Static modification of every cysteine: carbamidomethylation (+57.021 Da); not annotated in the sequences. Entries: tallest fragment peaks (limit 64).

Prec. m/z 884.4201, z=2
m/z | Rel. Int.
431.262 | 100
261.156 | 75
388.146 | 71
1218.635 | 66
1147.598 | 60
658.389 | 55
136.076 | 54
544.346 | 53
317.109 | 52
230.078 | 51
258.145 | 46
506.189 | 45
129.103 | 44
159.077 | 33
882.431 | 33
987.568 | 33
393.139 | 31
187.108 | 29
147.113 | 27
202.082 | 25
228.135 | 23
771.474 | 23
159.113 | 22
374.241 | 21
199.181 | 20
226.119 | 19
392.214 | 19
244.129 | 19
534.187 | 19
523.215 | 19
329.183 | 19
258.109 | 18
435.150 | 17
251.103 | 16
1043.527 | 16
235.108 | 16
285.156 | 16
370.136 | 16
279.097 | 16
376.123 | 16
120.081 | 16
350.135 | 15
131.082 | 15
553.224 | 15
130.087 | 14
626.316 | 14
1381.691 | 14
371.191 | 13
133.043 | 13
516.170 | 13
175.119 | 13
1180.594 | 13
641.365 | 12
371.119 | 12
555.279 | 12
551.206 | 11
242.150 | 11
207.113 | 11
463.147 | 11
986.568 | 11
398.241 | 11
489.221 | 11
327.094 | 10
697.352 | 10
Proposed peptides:
#1 ASNDYACTNLNLGLNK, high
Modified residues: only the fixed ones
Elemental formula: C73H118N22O27S
Calculated mass: 1766.8257 Da
Intensity explained: 52%
Bond coverage: 11 of 15
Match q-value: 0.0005
Residues the ladder does not order: A1-S2, N3-D4, A6-C7, T8-N9
Matched peaks: 129.10 [y1-H2O+]; 130.09 [y1-NH3+]; 131.08 [a2+]; 133.04 [imm. C(cam)]; 136.08 [imm. Y]; 147.11 [y1+]; 159.08 [b2+]; 244.13 [y2-NH3+]; 261.16 [y2+]; 285.16 [NLG internal]; 317.11 [SND internal]; 329.18 [TNL internal]; 350.14 [DYA internal]; 370.14 [b4-H2O+]; 371.12 [b4-NH3+]; 374.24 [y3+]; 388.15 [b4+]; 393.14 [NDY internal]; 398.24 [LNLG internal]; 431.26 [y4+]; 523.22 [a5+]; 534.19 [b5-NH3+]; 544.35 [y5+]; 551.21 [b5+]; 641.37 [y6-NH3+]; 658.39 [y6+]; 771.47 [y7+]; 986.57 [y9+]

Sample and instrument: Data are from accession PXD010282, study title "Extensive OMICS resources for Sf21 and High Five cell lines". The study covers Spodoptera frugiperda and Trichoplusia ni. The sample: strain: Sf21; material: cells; extract: tryptic peptides, high pH reversed-phase prefractionated; method: MaxQuant Andromeda peak list, HCD FTMS. The protease used was trypsin. Peaks come from MaxQuant's processed lists, in which most multiply charged fragments are given as 1+.